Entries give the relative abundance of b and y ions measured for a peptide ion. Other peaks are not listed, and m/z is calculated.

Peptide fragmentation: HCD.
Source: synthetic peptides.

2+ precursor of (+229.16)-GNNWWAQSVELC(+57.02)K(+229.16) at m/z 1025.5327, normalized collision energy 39
287.192 21 b1
376.276 90 y1
401.235 29 b2
515.278 94 b3
536.306 71 y2
649.390 60 y3
701.357 100 b4
778.433 40 y4
877.501 20 y5
887.436 56 b5
958.473 39 b6
964.534 44 y6
1086.532 27 b7
1092.592 19 y7
1163.629 32 y8
1173.564 15 b8
1272.632 7 b9
1349.708 15 y9
1401.675 13 b10

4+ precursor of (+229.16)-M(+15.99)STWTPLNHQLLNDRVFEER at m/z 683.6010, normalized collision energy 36
175.119 42 y1
304.162 42 y2
377.206 5 b1
418.225 17 y6^2+
433.204 4 y3
464.238 6 b2
475.738 2 y7^2+
519.271 20 y12^3+
532.760 4 y8^2+
557.285 7 y13^3+
565.285 37 b3
580.273 9 y4
589.302 10 y9^2+
594.980 7 y14^3+
627.331 36 y15^3+
645.844 35 y10^2+
661.013 3 y16^3+
679.341 18 y5
709.873 44 y11^2+
721.358 5 b10^2+
751.365 27 b4
778.402 47 y12^2+
835.442 82 y6
852.412 40 b5
891.966 23 y14^2+
940.492 100 y15^2+
991.016 9 y16^2+
1062.549 4 b7
1176.592 6 b8
1177.596 5 y9

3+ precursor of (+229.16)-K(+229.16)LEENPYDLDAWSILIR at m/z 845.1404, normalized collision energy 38
175.119 25 y1
288.203 6 y2
294.218 8 b1^2+
301.205 8 y5^2+
350.760 6 b2^2+
401.287 26 y3
415.281 32 b3^2+
479.802 41 b4^2+
514.371 4 y4
536.824 100 b5^2+
585.350 28 b6^2+
587.428 9 b1
601.403 15 y5
666.882 11 b7^2+
700.512 4 b2
724.395 76 b8^2+
731.390 4 y12^2+
780.937 7 b9^2+
787.482 16 y6
829.555 6 b3
838.451 40 b10^2+
858.520 54 y7
873.969 23 b11^2+
958.597 13 b4
973.547 33 y8
1010.525 5 b13^2+
1072.640 30 b5
1086.631 32 y9
1180.151 6 b16^2+
1201.658 38 y10
1364.721 13 y11
1461.774 24 y12
1575.817 4 y13
1704.859 2 y14